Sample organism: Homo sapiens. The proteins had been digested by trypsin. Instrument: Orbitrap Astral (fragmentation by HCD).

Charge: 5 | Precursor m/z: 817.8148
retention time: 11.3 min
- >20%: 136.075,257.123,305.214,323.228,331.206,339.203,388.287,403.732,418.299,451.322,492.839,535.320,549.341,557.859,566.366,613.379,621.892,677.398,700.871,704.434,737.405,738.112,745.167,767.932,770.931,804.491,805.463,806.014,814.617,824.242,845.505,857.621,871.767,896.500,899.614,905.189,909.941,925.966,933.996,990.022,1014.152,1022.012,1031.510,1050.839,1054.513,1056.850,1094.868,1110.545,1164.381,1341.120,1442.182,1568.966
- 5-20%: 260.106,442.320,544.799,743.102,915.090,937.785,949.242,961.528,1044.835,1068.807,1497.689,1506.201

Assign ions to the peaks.
y1 +K[+304.2071] = 451.322 | y2(2+) +K[+304.2071] = 442.320 | y3(2+) +T = 492.839 | y5(2+) +EE = 621.892 | y7(2+) +EY = 767.932 | y11(2+) = 990.022 | y17(3+) = 937.785 | b1 +[+304.2071]-L = 418.299 | b2 +M = 549.341 | b3 +Q = 677.398 | b4 +Q = 805.463 | b15(2+) = 1110.545 | y5-17(2+) = 613.379 | immonium Y = 136.075 | tag ion = 305.214

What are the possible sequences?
{"[+304.2071]-LMQQLQDLEEC[+57.0215]REELDTDEYEETK[+304.2071]K[+304.2071]": 0.99}